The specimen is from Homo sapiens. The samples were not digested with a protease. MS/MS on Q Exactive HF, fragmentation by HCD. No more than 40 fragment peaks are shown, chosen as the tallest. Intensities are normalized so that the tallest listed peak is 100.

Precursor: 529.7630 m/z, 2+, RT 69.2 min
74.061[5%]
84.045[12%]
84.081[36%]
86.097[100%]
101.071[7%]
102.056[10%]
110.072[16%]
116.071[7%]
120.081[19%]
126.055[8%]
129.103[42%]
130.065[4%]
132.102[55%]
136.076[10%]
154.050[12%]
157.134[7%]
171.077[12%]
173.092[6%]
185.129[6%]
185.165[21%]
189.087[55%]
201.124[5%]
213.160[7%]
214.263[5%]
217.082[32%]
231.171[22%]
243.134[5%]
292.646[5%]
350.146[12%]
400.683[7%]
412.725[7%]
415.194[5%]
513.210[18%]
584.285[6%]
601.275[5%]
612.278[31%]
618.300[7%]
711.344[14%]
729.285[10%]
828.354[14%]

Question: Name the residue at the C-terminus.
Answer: Leucine or isoleucine, symbol L/I.

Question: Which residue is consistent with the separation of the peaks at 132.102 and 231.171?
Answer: The peaks are 99.069 apart, matching valine (V) with residue mass 99.068.

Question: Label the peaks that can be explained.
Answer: 132.102 [y1 +I], 231.171 [y2 +V], 217.082 [b2 +SE], 729.285 [b6], 828.354 [b7 +V], 213.160 [y2-H2O], 189.087 [a2], 350.146 [internal PDH], 513.210 [internal PDHY], 612.278 [internal PDHYV], 711.344 [internal PDHYVV], 84.045 [Imm-E-H2O], 86.097 [Imm-L/I], 102.056 [Imm-E], 110.072 [Imm-H], 136.076 [Imm-Y]

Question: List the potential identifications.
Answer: SEPDHYVVI
How sure: 95%

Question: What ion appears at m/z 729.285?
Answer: What appears at m/z 729.285 is b6, namely the first 6 residues (SEPDHY), charge 1+.

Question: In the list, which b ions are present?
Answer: b2, b6 and b7.

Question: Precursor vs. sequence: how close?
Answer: Compared with the calculated m/z (529.7613), the error amounts to +3.2 ppm.